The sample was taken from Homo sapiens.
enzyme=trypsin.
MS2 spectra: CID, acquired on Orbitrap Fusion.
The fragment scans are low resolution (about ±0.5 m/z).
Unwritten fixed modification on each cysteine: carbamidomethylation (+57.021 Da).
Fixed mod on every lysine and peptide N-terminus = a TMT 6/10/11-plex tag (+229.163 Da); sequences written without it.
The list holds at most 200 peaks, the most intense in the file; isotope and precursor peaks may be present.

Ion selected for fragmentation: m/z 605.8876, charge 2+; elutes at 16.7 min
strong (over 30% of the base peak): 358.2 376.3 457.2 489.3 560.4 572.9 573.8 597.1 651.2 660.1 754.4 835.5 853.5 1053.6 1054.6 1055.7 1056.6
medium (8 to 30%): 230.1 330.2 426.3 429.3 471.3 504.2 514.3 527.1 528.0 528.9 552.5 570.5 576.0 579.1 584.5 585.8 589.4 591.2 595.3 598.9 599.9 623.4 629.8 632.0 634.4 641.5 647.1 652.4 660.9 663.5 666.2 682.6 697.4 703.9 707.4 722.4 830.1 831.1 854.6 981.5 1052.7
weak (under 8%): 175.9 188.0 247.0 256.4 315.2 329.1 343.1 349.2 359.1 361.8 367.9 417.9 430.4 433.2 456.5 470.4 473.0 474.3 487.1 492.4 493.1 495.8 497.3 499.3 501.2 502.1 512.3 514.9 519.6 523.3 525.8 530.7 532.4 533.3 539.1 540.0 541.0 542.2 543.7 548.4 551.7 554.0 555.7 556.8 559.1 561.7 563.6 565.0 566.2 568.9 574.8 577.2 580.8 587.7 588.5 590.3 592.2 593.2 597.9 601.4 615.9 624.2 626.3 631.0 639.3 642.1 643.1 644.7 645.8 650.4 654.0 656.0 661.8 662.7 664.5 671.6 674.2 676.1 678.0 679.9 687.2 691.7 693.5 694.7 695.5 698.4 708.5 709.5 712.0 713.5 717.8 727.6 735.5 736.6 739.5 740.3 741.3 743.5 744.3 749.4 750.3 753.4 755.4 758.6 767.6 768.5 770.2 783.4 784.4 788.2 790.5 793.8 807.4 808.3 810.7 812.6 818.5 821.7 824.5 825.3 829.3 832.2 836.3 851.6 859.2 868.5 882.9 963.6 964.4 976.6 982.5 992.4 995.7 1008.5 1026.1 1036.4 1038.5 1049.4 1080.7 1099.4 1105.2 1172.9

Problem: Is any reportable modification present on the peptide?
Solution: None.

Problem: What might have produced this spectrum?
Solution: QVGHALK, 0.99

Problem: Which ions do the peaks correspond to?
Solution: a1 (330.2), b1 or y1-H2O (358.2), y1 (376.3), a2 (429.3), b2 (457.2), y2-H2O (471.3), y2 (489.3), b3-NH3 (497.3), b3 (514.3), y3 (560.4), precursor-H2O^2 (597.1), b4-NH3 (634.4), b4 (651.2), b4+i (652.4), y4 (697.4), y4+i (698.4), b5 (722.4), y5 (754.4), y5+i (755.4), b6 (835.5), b6+i (836.3), y6 (853.5), y6+i (854.6)

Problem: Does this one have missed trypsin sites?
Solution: No missed cleavages.

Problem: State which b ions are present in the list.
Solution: b2, b3, b4, b5 and b6.

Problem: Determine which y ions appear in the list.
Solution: y1, y2, y3, y4, y5 and y6.